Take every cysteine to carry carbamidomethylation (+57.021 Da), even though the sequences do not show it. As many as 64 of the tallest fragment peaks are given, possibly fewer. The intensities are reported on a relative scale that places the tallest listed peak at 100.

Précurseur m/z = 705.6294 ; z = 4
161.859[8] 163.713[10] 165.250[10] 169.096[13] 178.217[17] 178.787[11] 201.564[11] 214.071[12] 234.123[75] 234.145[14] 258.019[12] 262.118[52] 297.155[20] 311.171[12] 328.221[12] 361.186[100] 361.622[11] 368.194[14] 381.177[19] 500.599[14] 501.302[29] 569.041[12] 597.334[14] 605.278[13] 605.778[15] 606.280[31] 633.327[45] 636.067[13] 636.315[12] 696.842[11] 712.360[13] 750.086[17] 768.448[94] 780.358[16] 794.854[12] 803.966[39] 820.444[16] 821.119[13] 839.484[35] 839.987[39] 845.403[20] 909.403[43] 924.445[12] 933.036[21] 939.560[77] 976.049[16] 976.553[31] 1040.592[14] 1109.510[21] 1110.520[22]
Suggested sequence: NFVPDPAQSSVAAPAAQTKPAAAKPAVSK, probability 90%
Modifications: none
Formula: C125H203N35O39
Theoretical neutral mass: 2818.4977 Da
Cleavages seen: 9 of 28
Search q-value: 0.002
Measured neutral mass: 2818.488 Da
Explained peaks: internal PA (169.096), a2 (234.123), y2 (234.145), b2 (262.118), internal PAQ (297.155), internal AAPA (311.171), b3 (361.186), internal PAAQ (368.194), internal PDPA (381.177), y5 (501.302), internal PAAQTK (597.334), y16(2+) (768.448), y17(2+) (803.966), y26(3+) (820.444), y18(2+) (839.484), y18(2+) 13C (839.987), y10 (939.560), y21(2+) (976.049), y21(2+) 13C (976.553)

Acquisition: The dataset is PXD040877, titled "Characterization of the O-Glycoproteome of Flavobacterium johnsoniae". The sample is from Flavobacterium johnsoniae UW101. Experimental condition: strain: UW101; extract: SDS-PAGE gel bands, trypsin digest. Cleaved with trypsin. Instrument for these spectra: Orbitrap Fusion Lumos.